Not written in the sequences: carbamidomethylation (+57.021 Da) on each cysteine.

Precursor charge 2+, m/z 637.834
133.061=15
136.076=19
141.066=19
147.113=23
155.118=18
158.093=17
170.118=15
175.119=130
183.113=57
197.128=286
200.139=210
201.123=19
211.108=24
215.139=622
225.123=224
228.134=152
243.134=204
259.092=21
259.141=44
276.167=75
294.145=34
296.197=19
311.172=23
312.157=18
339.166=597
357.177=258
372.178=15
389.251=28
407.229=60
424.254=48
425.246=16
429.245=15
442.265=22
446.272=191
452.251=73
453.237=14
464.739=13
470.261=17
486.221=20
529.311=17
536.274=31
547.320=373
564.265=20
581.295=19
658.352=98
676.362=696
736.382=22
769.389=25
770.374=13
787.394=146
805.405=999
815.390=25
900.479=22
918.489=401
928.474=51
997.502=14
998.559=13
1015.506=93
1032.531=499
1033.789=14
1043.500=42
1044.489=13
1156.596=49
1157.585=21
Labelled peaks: 175.12 (y1); 276.17 (y2); 389.25 (y3); 446.27 (y4); 547.32 (y5); 676.36 (y6); 805.41 (y7); 918.49 (y8); 1032.53 (y9); 243.13 (b2); 357.18 (b3); 470.26 (b4); 158.09 (y1-NH3); 259.14 (y2-NH3); 429.25 (y4-NH3); 529.31 (y5-H2O); 658.35 (y6-H2O); 787.39 (y7-H2O); 900.48 (y8-H2O); 1015.51 (y9-NH3); 225.12 (b2-H2O); 339.17 (b3-H2O); 452.25 (b4-H2O); 453.24 (b4-NH3); 581.30 (b5-H2O); 215.14 (a2); 442.27 (a4); 200.14 (internal LN-CO); 228.13 (internal LN); 259.09 (internal EE); 372.18 (internal LEE); 486.22 (internal NLEE)
Sequence: ELNLEETGLTR [very strong, 99%]
PTMs: none
Molecular formula: C53H91N15O21
Monoisotopic mass: 1273.6514 Da
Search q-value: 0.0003
Protein: Unconventional myosin-VI (MYO6, Q9UM54)
Taxon: Homo sapiens
Peptide ends: one end was not made by the enzyme

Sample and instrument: Species sampled: Homo sapiens. The sample: strain: HEK293T; material: cells; genotype: overexpression of GFP-USF2; treatment: GFP-Trap pull-down (bait GFP-USF2); extract: GFP-Trap eluate. Digestion protease: trypsin. Measured on Orbitrap Exploris 240 (HCD).